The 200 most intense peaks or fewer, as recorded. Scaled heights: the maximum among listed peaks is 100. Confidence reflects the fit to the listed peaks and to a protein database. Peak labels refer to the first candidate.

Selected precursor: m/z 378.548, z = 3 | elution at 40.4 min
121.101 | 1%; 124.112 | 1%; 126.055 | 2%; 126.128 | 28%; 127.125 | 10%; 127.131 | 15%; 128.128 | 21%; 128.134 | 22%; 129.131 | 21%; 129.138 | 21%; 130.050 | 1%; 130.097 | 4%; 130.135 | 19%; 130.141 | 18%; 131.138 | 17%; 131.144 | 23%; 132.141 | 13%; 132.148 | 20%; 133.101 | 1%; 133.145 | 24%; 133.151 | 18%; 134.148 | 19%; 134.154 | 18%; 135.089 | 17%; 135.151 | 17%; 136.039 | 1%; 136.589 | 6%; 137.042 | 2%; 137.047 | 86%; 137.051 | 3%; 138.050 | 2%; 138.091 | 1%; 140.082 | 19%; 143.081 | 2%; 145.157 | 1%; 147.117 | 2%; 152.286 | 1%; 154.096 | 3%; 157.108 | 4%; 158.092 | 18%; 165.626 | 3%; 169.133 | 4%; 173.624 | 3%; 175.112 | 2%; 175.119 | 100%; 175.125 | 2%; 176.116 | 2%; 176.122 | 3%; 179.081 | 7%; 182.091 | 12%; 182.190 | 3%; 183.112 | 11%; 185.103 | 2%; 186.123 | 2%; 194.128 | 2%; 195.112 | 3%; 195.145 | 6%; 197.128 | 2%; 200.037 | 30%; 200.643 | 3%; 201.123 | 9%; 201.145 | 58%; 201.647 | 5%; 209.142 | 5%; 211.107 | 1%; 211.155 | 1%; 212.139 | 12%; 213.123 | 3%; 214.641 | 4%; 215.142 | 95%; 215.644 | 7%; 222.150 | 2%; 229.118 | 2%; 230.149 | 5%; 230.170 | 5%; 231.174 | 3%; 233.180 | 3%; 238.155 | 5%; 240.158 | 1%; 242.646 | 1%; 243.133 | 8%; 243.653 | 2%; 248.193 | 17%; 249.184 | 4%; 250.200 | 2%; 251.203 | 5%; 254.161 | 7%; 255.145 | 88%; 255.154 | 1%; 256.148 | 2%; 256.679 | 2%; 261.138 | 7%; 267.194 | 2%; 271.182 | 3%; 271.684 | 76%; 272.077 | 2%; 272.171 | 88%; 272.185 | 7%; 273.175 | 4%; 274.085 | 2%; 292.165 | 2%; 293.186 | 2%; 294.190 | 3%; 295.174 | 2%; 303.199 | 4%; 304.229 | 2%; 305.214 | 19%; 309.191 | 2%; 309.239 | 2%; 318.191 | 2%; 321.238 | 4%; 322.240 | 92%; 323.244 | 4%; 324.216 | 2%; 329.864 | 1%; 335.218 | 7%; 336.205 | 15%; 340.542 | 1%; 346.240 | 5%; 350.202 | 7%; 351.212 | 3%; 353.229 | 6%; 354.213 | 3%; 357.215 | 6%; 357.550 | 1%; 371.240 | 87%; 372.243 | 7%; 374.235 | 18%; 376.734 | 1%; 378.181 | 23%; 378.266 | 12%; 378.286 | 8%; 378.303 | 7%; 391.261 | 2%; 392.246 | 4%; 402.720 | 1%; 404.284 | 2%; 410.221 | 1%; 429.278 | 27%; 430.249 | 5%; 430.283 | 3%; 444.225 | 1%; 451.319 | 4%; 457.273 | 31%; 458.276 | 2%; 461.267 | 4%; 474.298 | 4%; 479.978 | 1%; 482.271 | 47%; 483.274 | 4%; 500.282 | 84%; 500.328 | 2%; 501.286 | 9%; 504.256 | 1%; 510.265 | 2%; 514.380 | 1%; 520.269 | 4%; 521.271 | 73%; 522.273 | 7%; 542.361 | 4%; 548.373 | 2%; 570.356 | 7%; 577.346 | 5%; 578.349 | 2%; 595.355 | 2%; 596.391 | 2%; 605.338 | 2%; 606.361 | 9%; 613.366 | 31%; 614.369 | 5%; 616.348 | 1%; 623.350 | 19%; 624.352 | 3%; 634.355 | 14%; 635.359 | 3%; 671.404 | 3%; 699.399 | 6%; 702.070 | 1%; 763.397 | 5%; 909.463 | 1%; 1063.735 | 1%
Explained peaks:
mz,ion
175.119,y1
272.171,y2
136.589,y2(2+)
371.240,y3
186.123,y3(2+)
500.282,y4
613.366,y5
374.235,b1
521.271,b2
634.355,b3
763.397,b4
157.108,y1-H2O
158.092,y1-NH3
254.161,y2-H2O
255.145,y2-NH3
353.229,y3-H2O
354.213,y3-NH3
482.271,y4-H2O
595.355,y5-H2O
457.273,b2-CH4SO
570.356,b3-CH4SO
616.348,b3-H2O
699.399,b4-CH4SO
346.240,a1
606.361,a3
357.215,prec-CH4SO(3+)
169.133,int VP-CO
197.128,int VP
201.123,int EV-CO
211.107,int EV-H2O
229.118,int EV
243.133,int LE
305.214,whole tag
126.128,reporter ion
127.125,reporter ion
127.131,reporter ion
128.128,reporter ion
128.134,reporter ion
129.131,reporter ion
129.138,reporter ion
130.135,reporter ion
130.141,reporter ion
131.138,reporter ion
131.144,reporter ion
132.141,reporter ion
132.148,reporter ion
133.145,reporter ion
133.151,reporter ion
134.148,reporter ion
134.154,reporter ion
135.151,reporter ion
176.122,y1 iso1
256.148,y2-NH3 iso1
273.175,y2 iso1
357.550,prec-CH4SO(3+) iso1
372.243,y3 iso1
458.276,b2-CH4SO iso1
483.274,y4-H2O iso1
501.286,y4 iso1
522.273,b2 iso1
614.369,y5 iso1
635.359,b3 iso1
Putative peptide: (+304.21)-S(-18.01)M(+15.99)LEVPR [fairly confident, 90%]
Modified residues: a TMTpro tag on the N-terminus, dehydration on S1 and oxidation on M2
Chemical formula: C43[13C]7H85N11[15N]2O14S
Explained intensity: 56%
Bonds covered: 6 of 6
Precursor neutral mass: 1132.622 Da
Residues the ladder does not order: none

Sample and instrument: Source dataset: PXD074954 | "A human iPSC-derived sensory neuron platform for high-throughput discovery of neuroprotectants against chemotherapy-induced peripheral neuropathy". Sample from Homo sapiens. Conditions of this sample: run type: fraction series; extract: Fe-NTA phosphopeptide enrichment; fraction: 14. Enzyme: trypsin. Instrument used: Orbitrap Ascend. Fragmentation used: HCD.